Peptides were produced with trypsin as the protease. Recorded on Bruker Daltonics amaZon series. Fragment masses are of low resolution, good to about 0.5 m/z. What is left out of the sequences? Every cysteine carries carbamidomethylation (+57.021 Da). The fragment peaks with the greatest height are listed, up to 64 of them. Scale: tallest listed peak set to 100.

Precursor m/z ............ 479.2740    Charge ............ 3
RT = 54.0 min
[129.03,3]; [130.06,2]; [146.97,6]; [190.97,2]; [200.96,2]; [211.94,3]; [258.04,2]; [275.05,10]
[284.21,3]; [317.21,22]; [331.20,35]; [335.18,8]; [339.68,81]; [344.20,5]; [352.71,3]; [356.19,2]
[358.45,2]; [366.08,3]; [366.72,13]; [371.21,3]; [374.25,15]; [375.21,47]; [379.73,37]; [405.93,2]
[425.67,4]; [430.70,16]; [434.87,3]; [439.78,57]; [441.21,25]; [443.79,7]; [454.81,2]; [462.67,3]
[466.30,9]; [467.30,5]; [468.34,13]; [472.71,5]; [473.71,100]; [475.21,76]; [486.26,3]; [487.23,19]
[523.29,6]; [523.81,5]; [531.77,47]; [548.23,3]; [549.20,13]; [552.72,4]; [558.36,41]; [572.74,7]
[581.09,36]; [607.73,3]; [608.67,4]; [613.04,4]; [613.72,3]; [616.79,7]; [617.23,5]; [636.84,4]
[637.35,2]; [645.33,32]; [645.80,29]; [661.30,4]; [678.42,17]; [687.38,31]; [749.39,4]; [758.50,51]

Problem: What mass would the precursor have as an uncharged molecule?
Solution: Neutral mass: 1434.800 Da; formula: (m/z − 1.00728) × 3.

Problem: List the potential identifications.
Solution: NPKPIQAEALVQK, 0.99

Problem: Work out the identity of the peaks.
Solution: 339.68 b6++, 475.21 b9++, 439.78 b8++, 758.50 y7+, 375.21 b7++, 531.77 b10++, 558.36 y5+, 379.73 y7++, 581.09 b11++, 645.33 b12++, 687.38 y6+, 487.23 y4+, 678.42 b6+, 430.70 b8-H2O++, 374.25 y3+, 549.20 y10++, 275.05 y2+, 466.30 b9-H2O++, 335.18 y6-H2O++, 443.79 y8++, 344.20 y6++, 749.39 b7+, 613.04 y11++, 356.19 y3-H2O+